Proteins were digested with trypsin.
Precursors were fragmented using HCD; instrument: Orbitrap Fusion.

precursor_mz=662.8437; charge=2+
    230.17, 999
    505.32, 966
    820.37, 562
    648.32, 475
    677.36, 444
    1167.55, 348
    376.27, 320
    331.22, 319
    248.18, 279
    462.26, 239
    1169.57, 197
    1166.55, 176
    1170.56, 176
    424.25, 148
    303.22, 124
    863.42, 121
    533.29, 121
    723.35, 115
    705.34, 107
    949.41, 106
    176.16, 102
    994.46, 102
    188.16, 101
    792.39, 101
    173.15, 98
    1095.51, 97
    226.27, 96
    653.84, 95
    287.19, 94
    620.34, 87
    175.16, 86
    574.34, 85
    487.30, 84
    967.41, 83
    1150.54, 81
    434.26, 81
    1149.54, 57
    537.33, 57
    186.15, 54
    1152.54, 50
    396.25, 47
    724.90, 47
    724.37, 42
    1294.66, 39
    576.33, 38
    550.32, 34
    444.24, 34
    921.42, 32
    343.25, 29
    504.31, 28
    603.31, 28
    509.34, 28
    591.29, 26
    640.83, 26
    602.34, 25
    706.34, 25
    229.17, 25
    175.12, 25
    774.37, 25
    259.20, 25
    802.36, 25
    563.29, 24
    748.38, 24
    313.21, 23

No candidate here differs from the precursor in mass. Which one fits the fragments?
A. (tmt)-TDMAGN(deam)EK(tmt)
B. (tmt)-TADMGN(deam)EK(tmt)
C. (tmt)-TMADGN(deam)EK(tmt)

C, that is, (tmt)-TMADGN(deam)EK(tmt). Match counts for b and y ions: 10 for A, 10 for B and 14 for C.

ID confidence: 99%
Assignments: tag ion at 230.17; y2 at 505.32; b6 at 820.37; b4 at 648.32; y4 at 677.36; y1 at 376.27; b1 at 331.22; b2 at 462.26; a1 at 303.22; y6 at 863.42; b3 at 533.29; b5 at 705.34; b7 at 949.41; y7 at 994.46; y5 at 792.39; precursor-H2O++ at 653.84; y3 at 620.34; y2-H2O at 487.30; a2 at 434.26; b2-H2O at 444.24; y3-NH3 at 603.31; y5-H2O at 774.37; b6-H2O at 802.36